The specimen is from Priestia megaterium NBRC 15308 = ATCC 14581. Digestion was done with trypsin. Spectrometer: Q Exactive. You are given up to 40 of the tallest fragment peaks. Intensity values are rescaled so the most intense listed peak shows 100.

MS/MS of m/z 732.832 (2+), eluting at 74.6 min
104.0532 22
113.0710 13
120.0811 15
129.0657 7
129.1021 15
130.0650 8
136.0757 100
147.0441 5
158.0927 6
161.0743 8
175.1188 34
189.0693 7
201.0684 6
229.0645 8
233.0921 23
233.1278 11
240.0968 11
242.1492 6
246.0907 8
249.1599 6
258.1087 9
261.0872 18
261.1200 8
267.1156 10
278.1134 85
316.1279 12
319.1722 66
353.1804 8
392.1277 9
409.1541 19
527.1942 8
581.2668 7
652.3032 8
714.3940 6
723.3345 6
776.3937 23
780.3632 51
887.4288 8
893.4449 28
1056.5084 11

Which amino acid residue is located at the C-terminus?
Arginine, R.

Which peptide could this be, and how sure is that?
* YNMYLGAAFDGSR 0.99

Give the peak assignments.
136.0757 is immonium Y, 278.1134 is b2, 319.1722 is y3, 780.3632 is y8, 175.1188 is y1, 893.4449 is y9, 104.0532 is immonium M, 409.1541 is b3, 261.0872 is b2-17, 120.0811 is immonium F, 1056.5084 is y10, 392.1277 is b3-17, 246.0907 is NM internal, 652.3032 is y6, 129.0657 is GA internal, 581.2668 is y5, 158.0927 is y1-17, 242.1492 is LGA internal, 723.3345 is y7

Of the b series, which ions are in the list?
b2 and b3.

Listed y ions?
y1, y3, y5, y6, y7, y8, y9 and y10.

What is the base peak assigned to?
The ion immonium Y gives the peak at m/z 136.0757; it corresponds to the immonium ion of tyrosine.

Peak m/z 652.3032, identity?
m/z: 652.3032 | Ion: y6 | Description: the last 6 residues (AFDGSR), charge 1+